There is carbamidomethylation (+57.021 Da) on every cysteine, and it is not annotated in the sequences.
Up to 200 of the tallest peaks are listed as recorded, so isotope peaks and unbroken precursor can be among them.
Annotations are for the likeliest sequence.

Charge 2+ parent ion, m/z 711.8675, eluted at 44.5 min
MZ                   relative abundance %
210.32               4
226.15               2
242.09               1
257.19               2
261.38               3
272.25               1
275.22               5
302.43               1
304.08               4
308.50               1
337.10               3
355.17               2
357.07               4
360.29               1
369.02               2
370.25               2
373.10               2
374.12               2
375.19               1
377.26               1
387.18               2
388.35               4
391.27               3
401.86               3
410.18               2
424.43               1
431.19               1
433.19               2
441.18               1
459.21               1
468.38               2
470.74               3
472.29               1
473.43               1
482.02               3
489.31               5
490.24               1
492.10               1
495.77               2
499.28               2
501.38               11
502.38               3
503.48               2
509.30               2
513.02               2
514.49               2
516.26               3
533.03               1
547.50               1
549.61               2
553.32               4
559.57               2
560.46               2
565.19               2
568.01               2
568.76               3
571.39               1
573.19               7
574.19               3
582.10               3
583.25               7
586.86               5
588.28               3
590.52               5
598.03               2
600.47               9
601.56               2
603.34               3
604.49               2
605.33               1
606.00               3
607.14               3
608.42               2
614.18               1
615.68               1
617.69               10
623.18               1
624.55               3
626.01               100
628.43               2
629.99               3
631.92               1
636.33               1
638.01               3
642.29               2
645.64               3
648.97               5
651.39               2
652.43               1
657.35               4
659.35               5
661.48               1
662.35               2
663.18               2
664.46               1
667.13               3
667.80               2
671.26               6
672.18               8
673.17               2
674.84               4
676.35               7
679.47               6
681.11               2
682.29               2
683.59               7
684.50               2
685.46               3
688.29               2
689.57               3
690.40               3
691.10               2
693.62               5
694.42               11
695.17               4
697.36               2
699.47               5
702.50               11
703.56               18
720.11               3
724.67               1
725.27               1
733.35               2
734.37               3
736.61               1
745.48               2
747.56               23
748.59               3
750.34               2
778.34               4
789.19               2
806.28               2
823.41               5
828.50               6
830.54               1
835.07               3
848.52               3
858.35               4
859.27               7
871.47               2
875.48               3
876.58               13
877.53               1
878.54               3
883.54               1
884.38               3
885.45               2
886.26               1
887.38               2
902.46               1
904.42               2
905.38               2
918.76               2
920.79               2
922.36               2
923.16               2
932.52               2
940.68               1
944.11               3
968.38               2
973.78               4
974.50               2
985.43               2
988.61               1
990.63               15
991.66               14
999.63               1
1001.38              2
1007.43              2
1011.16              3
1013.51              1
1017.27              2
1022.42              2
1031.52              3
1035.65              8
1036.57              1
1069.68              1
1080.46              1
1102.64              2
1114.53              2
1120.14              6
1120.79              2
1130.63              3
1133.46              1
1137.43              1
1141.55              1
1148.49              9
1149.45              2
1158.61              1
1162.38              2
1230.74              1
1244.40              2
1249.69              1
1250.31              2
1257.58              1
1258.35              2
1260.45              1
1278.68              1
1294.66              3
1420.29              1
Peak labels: 275.22 is y2 +KK, 388.35 is y3 +I, 501.38 is y4 +L, 600.47 is y5 +V, 747.56 is y6 +F, 876.58 is y7 +E, 990.63 is y8 +N, 626.01 is y10++ +ME, 304.08 is b3 +GDM, 676.35 is b6 +ENE, 823.41 is b7 +F, 922.36 is b8 +V, 1035.65 is b9 +L, 1148.49 is b10 +I, 257.19 is y2-H2O, 1102.64 is y9-NH3, 806.28 is b7-NH3, 1130.63 is b10-H2O, 1007.43 is a9, 502.38 is y4 iso1, 601.56 is y5 iso1, 748.59 is y6 iso1, 877.53 is y7 iso1, 1036.57 is b9 iso1, 1149.45 is b10 iso1
Call: GDMENEFVLIKK
Confidence: secure
Elemental formula: C63H103N15O20S | Calculated mass: 1421.7225 Da | Cleavages seen: 9 of 11 | Neutral mass: 1421.720 Da | Order not fixed by the main ion series: G1-D2

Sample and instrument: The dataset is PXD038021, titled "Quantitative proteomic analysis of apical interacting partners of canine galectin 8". Taxon: Canis lupus familiaris. Experimental condition: treatment: GST-galectin 8 pull-down; extract: apical biotinylation and two-step affinity purification. Digest: trypsin. Setup: LTQ Orbitrap Elite, CID. The fragment scans are low resolution (about ±0.5 m/z).